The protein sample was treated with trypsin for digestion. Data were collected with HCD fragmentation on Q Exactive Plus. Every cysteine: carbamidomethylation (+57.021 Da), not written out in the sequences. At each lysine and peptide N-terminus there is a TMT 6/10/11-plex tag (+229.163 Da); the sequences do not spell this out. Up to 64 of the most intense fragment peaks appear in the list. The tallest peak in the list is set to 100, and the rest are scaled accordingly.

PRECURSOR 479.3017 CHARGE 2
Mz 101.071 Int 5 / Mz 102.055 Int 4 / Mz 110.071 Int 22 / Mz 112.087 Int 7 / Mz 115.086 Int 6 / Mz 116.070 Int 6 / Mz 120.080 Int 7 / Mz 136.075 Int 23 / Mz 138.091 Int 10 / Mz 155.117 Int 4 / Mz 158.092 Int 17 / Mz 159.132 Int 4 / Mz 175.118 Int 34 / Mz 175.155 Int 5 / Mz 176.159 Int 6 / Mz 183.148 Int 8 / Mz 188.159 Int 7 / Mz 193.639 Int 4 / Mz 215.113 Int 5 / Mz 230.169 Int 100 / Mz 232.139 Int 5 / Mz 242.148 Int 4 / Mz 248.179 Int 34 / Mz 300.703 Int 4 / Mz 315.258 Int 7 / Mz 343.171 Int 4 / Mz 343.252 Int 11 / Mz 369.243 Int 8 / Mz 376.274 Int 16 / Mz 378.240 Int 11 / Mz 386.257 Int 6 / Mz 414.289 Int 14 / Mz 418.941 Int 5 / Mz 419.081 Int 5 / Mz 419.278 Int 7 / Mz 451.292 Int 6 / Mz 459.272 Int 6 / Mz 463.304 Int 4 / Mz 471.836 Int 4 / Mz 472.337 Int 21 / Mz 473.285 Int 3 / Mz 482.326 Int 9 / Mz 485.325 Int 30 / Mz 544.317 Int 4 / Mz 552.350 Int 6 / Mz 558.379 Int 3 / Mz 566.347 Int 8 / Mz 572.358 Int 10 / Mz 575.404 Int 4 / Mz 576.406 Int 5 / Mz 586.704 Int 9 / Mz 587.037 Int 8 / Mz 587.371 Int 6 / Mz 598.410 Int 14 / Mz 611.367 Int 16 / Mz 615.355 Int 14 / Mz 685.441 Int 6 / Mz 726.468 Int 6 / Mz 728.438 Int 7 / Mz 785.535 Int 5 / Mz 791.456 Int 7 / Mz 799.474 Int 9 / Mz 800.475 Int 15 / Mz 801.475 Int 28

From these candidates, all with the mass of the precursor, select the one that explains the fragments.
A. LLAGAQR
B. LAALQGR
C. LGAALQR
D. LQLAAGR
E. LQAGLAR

B fits best. Match counts for b and y ions: 3 for A, 10 for B, 3 for C, 5 for D and 3 for E.

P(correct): 0.99
Peak assignments:
imm Q: 101.071
imm R-NH3: 112.087
y(1)-NH3: 158.092
y(1): 175.118
y(2)-NH3: 215.113
whole tag: 230.169
y(2): 232.139
a(1): 315.258
y(3)-NH3: 343.171
b(1): 343.252
b(2): 414.289
y(4): 473.285
b(3): 485.325
y(5): 544.317
b(4): 598.410
y(6): 615.355
b(5): 726.468